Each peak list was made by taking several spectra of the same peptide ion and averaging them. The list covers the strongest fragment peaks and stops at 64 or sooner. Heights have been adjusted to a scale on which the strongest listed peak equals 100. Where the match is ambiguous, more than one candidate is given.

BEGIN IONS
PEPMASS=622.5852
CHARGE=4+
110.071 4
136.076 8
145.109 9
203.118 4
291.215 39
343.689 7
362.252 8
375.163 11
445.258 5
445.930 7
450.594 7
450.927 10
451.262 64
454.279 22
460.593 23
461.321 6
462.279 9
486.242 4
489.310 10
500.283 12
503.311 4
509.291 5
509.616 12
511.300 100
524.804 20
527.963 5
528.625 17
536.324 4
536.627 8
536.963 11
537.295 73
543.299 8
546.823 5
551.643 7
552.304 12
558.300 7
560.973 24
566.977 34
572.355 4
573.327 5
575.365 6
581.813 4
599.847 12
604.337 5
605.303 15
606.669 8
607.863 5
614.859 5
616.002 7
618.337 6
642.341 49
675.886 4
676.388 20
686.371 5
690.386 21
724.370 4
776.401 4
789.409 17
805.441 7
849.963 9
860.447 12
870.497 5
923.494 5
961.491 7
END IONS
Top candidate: [iTRAQ4plex]-DDK[iTRAQ4plex]EK[iTRAQ4plex]PPHFTAFMGYK[iTRAQ4plex]
Est. probability: 0.99
Not ruled out: none
Mods: an iTRAQ 4-plex tag on the N-terminus, an iTRAQ 4-plex tag on K3, an iTRAQ 4-plex tag on K5 and an iTRAQ 4-plex tag on K16; Share of listed intensity explained: 49%; Order not fixed by the main ion series: D1-D2, K3-E4, P7-H8
Labelled peaks:
511.300	y_3
642.341	y_4
291.215	y_1
566.977	b_11+++
460.593	b_8+++
454.279	y_2
690.386	b_8++
524.804	b_5++
789.409	y_5
860.447	y_6
509.616	b_9+++
375.163	b_2
145.109	intact tag
849.963	b_11++
543.299	b_10+++
136.076	imm(Y)
616.002	b_12+++
805.441	b_10-H2O++
961.491	y_7
923.494	b_12++
573.327	b_6++
110.071	imm(H)
776.401	b_4

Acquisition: Sample species: Plasmodium falciparum. For these spectra the fragmentation method was HCD.